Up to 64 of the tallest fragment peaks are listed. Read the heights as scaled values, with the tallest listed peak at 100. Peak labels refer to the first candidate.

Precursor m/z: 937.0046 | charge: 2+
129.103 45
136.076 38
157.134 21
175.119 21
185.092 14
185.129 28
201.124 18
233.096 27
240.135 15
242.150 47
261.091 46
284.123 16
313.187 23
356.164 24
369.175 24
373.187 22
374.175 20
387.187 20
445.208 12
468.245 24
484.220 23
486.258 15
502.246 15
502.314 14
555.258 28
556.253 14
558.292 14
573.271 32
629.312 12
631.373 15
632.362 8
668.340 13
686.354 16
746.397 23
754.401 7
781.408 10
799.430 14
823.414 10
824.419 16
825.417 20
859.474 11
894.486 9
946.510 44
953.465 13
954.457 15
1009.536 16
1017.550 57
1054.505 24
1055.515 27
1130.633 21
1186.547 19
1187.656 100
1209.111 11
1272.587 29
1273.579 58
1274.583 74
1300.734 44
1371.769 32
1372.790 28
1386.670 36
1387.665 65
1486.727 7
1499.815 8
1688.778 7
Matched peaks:
mz,ion
631.373,y5
746.397,y6 +D
859.474,y7 +I
946.510,y8 +S
1017.550,y9 +A
1130.633,y10 +L
1187.656,y11 +G
1300.734,y12 +L
1371.769,y13 +A
1499.815,y14 +Q
261.091,b2 +EM
374.175,b3 +L
573.271,b5 +QA
686.354,b6 +L
129.103,y1-H2O
356.164,b3-H2O
484.220,b4-H2O
555.258,b5-H2O
556.253,b5-NH3
668.340,b6-H2O
233.096,a2
242.150,int ALG
313.187,int LQA
387.187,int ASID
Rank 1: EMLQALGLASIDELIEK, high, 99%
PTMs: none | Monoisotopic mass: 1871.9914 Da | Intensity explained: 46% | Cleavages seen: 11 of 16 | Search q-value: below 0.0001

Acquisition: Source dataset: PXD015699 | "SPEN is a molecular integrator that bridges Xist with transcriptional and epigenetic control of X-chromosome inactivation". Sample origin: Mus musculus. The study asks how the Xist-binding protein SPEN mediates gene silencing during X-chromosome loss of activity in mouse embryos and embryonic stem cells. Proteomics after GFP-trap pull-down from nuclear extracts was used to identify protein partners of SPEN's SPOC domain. Sample conditions: material: nuclear extract; extract: GFP-trap immunoprecipitate. Proteins were proteolysed with trypsin. The spectra come from Q Exactive HF-X, and fragmentation was by HCD.